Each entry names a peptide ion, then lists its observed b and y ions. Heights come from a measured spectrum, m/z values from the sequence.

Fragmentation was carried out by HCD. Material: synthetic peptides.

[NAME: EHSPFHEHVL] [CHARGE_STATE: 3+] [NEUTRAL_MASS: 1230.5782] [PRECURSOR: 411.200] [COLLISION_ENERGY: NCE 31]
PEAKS
132.102 / 0.63 y1
267.109 / 1.00 b2
598.262 / 0.22 b5
735.321 / 0.45 b6
864.363 / 0.34 b7

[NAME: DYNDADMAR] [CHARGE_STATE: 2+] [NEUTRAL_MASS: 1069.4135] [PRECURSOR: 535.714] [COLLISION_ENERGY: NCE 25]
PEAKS
175.119 / 0.05 y1
246.156 / 0.07 y2
279.098 / 0.32 b2
377.197 / 0.13 y3
393.140 / 0.07 b3
396.669 / 0.08 y7 2+
478.201 / 0.04 y8 2+
492.223 / 0.28 y4
508.167 / 0.07 b4
563.261 / 0.35 y5
579.205 / 0.02 b5
678.288 / 0.43 y6
694.231 / 0.01 b6
792.331 / 1.00 y7
825.272 / 0.01 b7

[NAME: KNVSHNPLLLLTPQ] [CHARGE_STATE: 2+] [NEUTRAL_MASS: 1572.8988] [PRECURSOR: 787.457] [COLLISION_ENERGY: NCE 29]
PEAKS
147.076 / 1.00 y1
244.129 / 0.59 y2
345.177 / 0.10 y3
502.288 / 0.03 b9 2+
558.830 / 0.06 b10 2+
615.372 / 0.05 b11 2+
665.896 / 0.07 b12 2+
1229.736 / 0.05 b11
1330.784 / 0.10 b12
1331.768 / 0.07 y12